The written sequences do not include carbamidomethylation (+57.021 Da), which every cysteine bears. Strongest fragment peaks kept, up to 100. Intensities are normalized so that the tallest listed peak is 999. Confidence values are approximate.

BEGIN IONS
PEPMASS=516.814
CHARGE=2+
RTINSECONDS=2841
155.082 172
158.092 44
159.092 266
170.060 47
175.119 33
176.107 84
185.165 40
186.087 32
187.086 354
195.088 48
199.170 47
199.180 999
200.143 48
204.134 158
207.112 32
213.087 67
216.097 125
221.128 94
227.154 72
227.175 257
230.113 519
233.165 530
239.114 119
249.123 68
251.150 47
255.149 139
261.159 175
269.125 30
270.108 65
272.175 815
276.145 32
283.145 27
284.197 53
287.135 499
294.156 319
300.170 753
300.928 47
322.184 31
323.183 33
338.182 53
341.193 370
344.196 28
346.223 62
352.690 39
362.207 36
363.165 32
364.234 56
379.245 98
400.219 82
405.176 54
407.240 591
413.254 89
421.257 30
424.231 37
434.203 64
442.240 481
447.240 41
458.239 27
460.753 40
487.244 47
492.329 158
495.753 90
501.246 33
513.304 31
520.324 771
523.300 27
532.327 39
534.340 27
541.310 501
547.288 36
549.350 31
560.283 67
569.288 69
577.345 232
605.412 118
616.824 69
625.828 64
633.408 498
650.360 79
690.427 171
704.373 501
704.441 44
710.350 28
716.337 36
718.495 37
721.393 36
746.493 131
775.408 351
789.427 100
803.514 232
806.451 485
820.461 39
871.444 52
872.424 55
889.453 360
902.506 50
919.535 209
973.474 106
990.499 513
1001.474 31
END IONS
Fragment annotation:
y2 +PN: 230.11
y3 +G: 287.14
y4 +I: 400.22
y5 +I: 513.30
y6 +H: 650.36
y8 +GV: 806.45
y9 +L: 919.54
b2 +IL: 227.18
b3 +G: 284.20
b5 +VH: 520.32
b6 +I: 633.41
b7 +I: 746.49
b8 +G: 803.51
y2-NH3: 213.09
y3-H2O: 269.13
y3-NH3: 270.11
y8-NH3: 789.43
y9-NH3: 902.51
a2: 199.18
a5: 492.33
a6: 605.41
a7: 718.50
int GVH: 294.16
int HII: 364.23
int LGVH: 407.24
int HIIG: 421.26
Putative peptide: ILGVHIIGPN
Reliability: confident, 99%
PTMs: none | Bond coverage: 8 of 9 | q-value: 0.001 | Precursor neutral mass: 1031.613 Da | Stretches of unproven order: P9-N10

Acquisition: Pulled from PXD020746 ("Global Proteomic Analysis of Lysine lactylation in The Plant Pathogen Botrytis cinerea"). Proteome-wide survey of lysine lactylation in the necrotrophic plant pathogen Botrytis cinerea. Mycelial proteins from a pooled set of cultures were digested, lactylated peptides were enriched with a pan anti-lactyllysine antibody and identified by LC-MS/MS; there is no comparison between conditions. Sample details: organism: Botrytis cinerea; strain: B05.10; material: mycelium; genotype: wild type; medium: YEPD; extract: anti-lactyllysine enriched tryptic peptides. Protease: trypsin. Instrument used: Q Exactive HF. Fragmentation used: HCD.